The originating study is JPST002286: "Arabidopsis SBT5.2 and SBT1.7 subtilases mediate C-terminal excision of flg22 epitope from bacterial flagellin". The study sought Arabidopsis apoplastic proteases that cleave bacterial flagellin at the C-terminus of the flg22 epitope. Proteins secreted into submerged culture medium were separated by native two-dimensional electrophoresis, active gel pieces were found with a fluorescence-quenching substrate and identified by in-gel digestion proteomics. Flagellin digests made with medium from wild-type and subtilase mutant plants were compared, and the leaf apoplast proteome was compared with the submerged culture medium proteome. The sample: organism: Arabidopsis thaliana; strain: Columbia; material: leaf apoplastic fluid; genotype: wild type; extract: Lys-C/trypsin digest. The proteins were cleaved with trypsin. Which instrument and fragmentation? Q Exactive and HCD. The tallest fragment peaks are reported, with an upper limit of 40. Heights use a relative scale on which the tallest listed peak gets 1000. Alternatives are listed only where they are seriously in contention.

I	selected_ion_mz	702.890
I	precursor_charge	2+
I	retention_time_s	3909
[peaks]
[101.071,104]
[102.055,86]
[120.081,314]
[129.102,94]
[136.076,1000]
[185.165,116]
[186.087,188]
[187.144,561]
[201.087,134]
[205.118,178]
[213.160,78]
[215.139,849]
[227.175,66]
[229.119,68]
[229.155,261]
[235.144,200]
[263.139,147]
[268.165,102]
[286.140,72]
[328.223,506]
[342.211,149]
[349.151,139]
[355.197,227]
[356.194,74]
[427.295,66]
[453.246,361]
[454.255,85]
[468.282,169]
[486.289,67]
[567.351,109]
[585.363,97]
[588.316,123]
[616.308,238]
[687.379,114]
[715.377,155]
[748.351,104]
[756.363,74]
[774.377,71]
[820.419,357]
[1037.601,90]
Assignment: TLLVSAPGLGQYVS [90%]
Modifications: none
Theoretical neutral mass: 1403.7660 Da
Intensity explained: 73%
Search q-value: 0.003
Measured neutral mass: 1403.765 Da
Cleavage: one end was not made by the enzyme
Order not fixed by the main ion series: T1-L2, S5-A6, P7-Q11, V13-S14
Fragment assignments: Imm-Q at 101.071 | Imm-Y at 136.076 | int LV-CO at 185.165 | int GQ at 186.087 | a2 at 187.144 | y2 at 205.118 | int LV at 213.160 | b2 at 215.139 | int LL at 227.175 | int YV-CO at 235.144 | int YV at 263.139 | int PGL at 268.165 | b3 at 328.223 | int GQY at 349.151 | int VSAP at 355.197 | int GLGQ at 356.194 | b4 at 427.295 | int PGLGQ at 453.246 | b6-H2O at 567.351 | b6 at 585.363 | int PGLGQY at 616.308 | y8 at 820.419 | b11 at 1037.601